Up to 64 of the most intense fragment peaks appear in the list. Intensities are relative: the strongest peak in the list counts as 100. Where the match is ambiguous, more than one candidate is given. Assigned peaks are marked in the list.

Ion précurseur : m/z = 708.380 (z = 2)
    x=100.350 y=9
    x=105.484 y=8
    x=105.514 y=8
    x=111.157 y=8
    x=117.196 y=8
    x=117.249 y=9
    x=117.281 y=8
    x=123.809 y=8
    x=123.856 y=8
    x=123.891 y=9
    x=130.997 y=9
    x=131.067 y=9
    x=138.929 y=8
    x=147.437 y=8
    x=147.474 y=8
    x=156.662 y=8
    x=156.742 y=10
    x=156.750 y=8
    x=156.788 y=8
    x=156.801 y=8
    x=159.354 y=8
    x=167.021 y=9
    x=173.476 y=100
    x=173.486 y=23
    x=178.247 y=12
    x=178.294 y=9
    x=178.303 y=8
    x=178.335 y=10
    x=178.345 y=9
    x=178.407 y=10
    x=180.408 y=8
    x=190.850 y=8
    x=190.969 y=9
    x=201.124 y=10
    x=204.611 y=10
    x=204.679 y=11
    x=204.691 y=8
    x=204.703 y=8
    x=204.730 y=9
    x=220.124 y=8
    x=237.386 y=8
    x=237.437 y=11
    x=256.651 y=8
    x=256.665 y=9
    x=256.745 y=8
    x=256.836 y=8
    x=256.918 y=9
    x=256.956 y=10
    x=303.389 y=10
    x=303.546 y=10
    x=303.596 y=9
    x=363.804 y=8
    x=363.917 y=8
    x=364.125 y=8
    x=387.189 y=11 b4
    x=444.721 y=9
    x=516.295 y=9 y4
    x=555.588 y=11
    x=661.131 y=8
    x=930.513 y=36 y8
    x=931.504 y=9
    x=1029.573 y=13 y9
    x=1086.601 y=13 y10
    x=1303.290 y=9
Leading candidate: DTLGVDVTVPFPR
ID confidence: 90%
Close rivals: none
Elemental formula: C64H102N16O20
Calculated mass: 1414.7456 Da
Explained intensity: 12%
Bonds covered: 4 of 12
Protein match: Aspartate--tRNA(Asp/Asn) ligase (aspS, Q725Q7)
Location: 283-295
Organism: Nitratidesulfovibrio vulgaris
Neutral mass: 1414.745 Da

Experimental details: Sample: Nitratidesulfovibrio vulgaris str. Hildenborough. Experimental condition: strain: Hildenborough DSM 644; material: whole cell pellet; treatment: no sulfamethoxazole; dose: 0 µM; medium: hydrogen, acetate, sulfate; time: day 31, late stationary phase; extract: tryptic digest of crude extract. Cleaved with trypsin. Fragment spectra were generated by HCD and measured on Orbitrap Fusion.